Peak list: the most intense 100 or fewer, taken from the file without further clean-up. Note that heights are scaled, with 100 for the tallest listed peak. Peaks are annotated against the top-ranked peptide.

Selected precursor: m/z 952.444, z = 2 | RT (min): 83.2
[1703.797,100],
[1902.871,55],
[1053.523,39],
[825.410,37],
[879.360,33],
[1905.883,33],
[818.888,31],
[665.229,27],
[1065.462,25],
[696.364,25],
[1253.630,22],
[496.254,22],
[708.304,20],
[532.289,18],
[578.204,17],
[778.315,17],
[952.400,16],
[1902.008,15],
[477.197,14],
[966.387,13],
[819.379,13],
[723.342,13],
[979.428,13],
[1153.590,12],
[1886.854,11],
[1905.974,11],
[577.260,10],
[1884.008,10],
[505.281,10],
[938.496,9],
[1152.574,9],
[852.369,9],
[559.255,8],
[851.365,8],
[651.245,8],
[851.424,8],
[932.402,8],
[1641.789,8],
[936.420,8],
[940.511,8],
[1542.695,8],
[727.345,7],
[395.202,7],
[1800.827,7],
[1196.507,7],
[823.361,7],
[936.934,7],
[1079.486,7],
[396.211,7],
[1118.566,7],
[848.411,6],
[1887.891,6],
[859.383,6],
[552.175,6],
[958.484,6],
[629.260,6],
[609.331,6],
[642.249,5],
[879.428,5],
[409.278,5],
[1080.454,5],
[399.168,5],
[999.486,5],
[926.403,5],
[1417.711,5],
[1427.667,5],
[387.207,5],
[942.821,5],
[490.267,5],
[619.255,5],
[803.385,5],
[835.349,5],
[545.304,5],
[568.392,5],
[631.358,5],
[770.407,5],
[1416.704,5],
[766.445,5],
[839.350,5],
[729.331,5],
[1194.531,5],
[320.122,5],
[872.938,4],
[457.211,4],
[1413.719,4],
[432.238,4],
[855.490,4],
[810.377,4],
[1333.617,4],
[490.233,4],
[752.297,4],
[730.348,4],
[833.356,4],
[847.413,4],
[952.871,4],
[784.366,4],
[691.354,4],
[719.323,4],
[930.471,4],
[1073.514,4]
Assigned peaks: 395.202: y3, 477.197: b4, 496.254: y4, 609.331: y5, 651.245: b5, 696.364: y6, 752.297: b6, 823.361: a7, 825.410: y7, 833.356: b7-18, 851.365: b7, 938.496: y8, 966.387: b8, 1053.523: y9, 1079.486: b9, 1152.574: y10, 1253.630: y11, 1427.667: y12, 1542.695: y13, 1641.789: y14
Sequences that fit:
  FDVDC(+71.04)TVDIESLTGYR, probability 99%
Modifications: propionamide on C5
Formula: C82H126N20O30S
Monoisotopic mass: 1902.8669 Da
Intensity explained: 24%
Bond coverage: 12 of 15
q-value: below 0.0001
Organism: Homo sapiens
Neutral mass: 1902.873 Da

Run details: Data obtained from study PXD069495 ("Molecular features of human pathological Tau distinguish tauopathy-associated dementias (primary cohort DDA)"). organism=Homo sapiens. Experimental condition: material: cerebral cortex; clinical group: chronic traumatic encephalopathy; extract: sarkosyl-insoluble fraction. Protease used: trypsin. Instrument used: timsTOF Pro.